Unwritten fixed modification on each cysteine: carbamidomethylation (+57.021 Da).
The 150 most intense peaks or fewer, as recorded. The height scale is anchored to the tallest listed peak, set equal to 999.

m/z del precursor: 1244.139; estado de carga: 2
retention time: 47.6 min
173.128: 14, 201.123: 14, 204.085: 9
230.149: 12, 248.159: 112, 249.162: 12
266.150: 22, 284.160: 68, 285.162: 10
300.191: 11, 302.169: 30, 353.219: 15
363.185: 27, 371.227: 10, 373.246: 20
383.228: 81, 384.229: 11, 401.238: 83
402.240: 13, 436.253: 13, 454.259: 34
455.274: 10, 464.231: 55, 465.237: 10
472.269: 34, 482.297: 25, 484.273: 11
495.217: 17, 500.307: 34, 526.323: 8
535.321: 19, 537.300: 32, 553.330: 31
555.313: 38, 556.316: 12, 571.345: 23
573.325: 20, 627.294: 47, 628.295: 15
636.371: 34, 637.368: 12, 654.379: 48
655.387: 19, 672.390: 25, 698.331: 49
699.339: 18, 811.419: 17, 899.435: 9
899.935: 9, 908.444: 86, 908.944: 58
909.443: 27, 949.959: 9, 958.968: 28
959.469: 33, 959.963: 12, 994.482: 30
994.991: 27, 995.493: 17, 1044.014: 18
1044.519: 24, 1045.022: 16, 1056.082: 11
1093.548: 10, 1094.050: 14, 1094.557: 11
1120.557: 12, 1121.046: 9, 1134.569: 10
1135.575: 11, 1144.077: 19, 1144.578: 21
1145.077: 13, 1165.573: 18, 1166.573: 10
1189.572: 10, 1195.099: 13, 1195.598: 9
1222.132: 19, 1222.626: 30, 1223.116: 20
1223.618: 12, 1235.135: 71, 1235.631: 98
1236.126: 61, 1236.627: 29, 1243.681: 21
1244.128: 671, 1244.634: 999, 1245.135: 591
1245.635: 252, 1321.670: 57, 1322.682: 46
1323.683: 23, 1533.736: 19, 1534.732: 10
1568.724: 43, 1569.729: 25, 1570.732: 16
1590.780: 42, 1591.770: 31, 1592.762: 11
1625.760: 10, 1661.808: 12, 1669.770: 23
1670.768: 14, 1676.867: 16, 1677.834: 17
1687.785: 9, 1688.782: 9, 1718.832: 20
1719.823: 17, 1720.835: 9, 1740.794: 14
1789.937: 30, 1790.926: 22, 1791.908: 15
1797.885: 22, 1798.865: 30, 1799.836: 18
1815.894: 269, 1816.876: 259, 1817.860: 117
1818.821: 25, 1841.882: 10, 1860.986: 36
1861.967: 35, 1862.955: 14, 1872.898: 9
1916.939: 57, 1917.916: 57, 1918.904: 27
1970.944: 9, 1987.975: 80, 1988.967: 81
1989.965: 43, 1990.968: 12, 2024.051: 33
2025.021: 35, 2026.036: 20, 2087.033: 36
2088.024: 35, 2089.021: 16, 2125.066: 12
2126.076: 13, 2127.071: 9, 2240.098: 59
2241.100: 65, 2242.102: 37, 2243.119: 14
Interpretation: VTTVVATPGAGPDRPQEIAYTDTK
Match confidence: 99%
Modified residues: none; Theoretical neutral mass: 2486.2653 Da; Share of listed intensity explained: 81%; Bond coverage: 18 of 23; Protein's organism: Nasonia vitripennis; Measured neutral mass: 2486.263 Da; Residues the ladder does not order: V1-T2, P12-D13, P15-E17, T23-K24
Labelled peaks: 173.128 is a2+ | 201.123 is b2+ | 230.149 is y2-H2O+ | 248.159 is y2+ | 249.162 is y2+ iso1 | 284.160 is b3-H2O+ | 285.162 is b3-H2O+ iso1 | 300.191 is int(TVV) | 302.169 is b3+ | 363.185 is y3+ | 371.227 is int(TVVA) | 373.246 is a4+ | 383.228 is b4-H2O+ | 384.229 is b4-H2O+ iso1 | 401.238 is b4+ | 402.240 is b4+ iso1 | 464.231 is y4+ | 465.237 is y4+ iso1 | 482.297 is b5-H2O+ | 495.217 is int(PGAGPD) | 500.307 is b5+ | 553.330 is b6-H2O+ | 571.345 is b6+ | 627.294 is y5+ | 628.295 is y5+ iso1 | 654.379 is b7-H2O+ | 655.387 is b7-H2O+ iso1 | 672.390 is b7+ | 698.331 is y6+ | 699.339 is y6+ iso1 | 811.419 is y7+ | 899.435 is y17-H2O++ | 899.935 is y17-H2O++ iso1 | 908.444 is y17++ | 908.944 is y17++ iso1 | 909.443 is y17++ iso2 | 949.959 is y18-H2O++ | 958.968 is y18++ | 959.469 is y18++ iso1 | 959.963 is y18++ iso2 | 994.482 is y19++ | 994.991 is y19++ iso1 | 995.493 is y19++ iso2 | 1044.014 is y20++ | 1044.519 is y20++ iso1 | 1045.022 is y20++ iso2 | 1093.548 is y21++ | 1094.050 is y21++ iso1 | 1094.557 is y21++ iso2 | 1120.557 is b22++ | 1135.575 is y22-NH3++ | 1144.077 is y22++ | 1144.578 is y22++ iso1 | 1145.077 is y22++ iso2 | 1165.573 is y10+ | 1166.573 is y10+ iso1 | 1235.135 is parent-H2O++ | 1235.631 is parent-H2O++ iso1 | 1236.126 is parent-H2O++ iso2 | 1236.627 is parent-H2O++ iso3 | 1244.128 is parent++ | 1244.634 is parent++ iso1 | 1245.135 is parent++ iso2 | 1245.635 is parent++ iso3 | 1321.670 is y11+ | 1322.682 is y11+ iso1 | 1323.683 is y11+ iso2 | 1533.736 is y13+ | 1534.732 is y13+ iso1 | 1590.780 is y14+ | 1591.770 is y14+ iso1 | 1592.762 is y14+ iso2 | 1661.808 is y15+ | 1676.867 is b17+ | 1718.832 is y16+ | 1719.823 is y16+ iso1 | 1720.835 is y16+ iso2 | 1789.937 is b18+ | 1790.926 is b18+ iso1 | 1797.885 is y17-H2O+ | 1798.865 is y17-NH3+ | 1815.894 is y17+ | 1860.986 is b19+ | 1916.939 is y18+ | 1987.975 is y19+ | 1988.967 is y19+ iso1 | 1989.965 is y19+ iso2 | 1990.968 is y19+ iso3 | 2024.051 is b20+ | 2087.033 is y20+ | 2088.024 is y20+ iso1 | 2089.021 is y20+ iso2 | 2125.066 is b21+ | 2126.076 is b21+ iso1 | 2127.071 is b21+ iso2 | 2240.098 is b22+ | 2241.100 is b22+ iso1 | 2242.102 is b22+ iso2 | 2243.119 is b22+ iso3

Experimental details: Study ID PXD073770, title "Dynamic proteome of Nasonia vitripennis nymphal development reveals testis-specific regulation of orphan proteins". organism=Nasonia vitripennis. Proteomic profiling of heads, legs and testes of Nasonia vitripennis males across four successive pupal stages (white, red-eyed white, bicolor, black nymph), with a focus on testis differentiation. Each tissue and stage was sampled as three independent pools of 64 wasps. Digestion enzyme: trypsin. The instrument in this experiment was Q Exactive HF.